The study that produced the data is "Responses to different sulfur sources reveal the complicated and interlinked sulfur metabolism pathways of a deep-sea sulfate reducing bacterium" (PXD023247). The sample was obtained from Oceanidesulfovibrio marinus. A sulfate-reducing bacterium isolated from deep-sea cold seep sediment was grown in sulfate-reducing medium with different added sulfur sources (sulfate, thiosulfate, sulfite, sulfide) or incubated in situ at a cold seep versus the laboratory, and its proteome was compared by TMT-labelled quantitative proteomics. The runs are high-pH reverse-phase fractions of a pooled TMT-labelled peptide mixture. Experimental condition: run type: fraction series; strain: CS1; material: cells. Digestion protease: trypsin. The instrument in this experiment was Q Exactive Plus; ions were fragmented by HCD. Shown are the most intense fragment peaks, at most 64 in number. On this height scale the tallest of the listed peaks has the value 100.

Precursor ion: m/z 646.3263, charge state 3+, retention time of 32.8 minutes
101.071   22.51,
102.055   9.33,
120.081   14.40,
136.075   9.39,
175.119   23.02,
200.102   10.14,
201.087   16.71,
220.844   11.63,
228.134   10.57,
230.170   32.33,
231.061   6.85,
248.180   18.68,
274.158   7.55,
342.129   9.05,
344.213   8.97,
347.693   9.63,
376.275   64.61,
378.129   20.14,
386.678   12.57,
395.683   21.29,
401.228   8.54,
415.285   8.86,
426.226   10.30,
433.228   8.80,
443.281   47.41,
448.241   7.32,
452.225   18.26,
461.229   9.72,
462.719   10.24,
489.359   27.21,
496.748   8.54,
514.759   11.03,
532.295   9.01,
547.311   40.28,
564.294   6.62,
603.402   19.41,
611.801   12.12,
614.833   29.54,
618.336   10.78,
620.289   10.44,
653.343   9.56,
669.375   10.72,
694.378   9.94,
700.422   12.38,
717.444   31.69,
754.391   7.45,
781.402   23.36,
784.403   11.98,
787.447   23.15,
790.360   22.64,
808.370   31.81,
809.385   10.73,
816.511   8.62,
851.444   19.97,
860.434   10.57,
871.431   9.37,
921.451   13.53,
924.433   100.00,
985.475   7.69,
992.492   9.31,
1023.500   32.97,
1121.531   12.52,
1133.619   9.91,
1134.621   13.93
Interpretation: [+229.1629]-NVPEDSNTPTFAM[+15.9949]LR
Estimated probability: 99%
Mods: a TMT 6/10/11-plex tag on the N-terminus and oxidation on M13 | Chemical formula: C80[13C]4H134N21[15N]O28S | Calculated monoisotopic mass: 1935.9563 Da | Mass error: +0.4 ppm | Matched intensity: 23% | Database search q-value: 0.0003 | Protein match: Glucose-6-phosphate 1-dehydrogenase (zwf, A0A6P1ZBF2) | Location: 340-354 | Protein's organism: Oceanidesulfovibrio marinus | Precursor neutral mass: 1935.957 Da | Order taken from the database: P3-E4, F11-L14
Peak labels:
443.281,b2
230.170,tag ion
787.447,y7-CH4SO
175.119,y1
851.444,y7
120.081,imm(F)
784.403,b5
669.375,b4
426.226,y7(2+)
653.343,y5
871.431,b6
102.055,imm(E)
344.213,b1
415.285,a2
985.475,b7
754.391,y6
Further peaks fit a co-eluting peptide: [+229.1629]-GAM[+15.9949]DSTIAEVNNLK[+229.1629] [z=3] - y1 376.275, y2 489.359, y3 603.402, b4 620.289, y4 717.444, b6 808.370, y5 816.511, b7 921.451, b8 992.492, b9 1121.531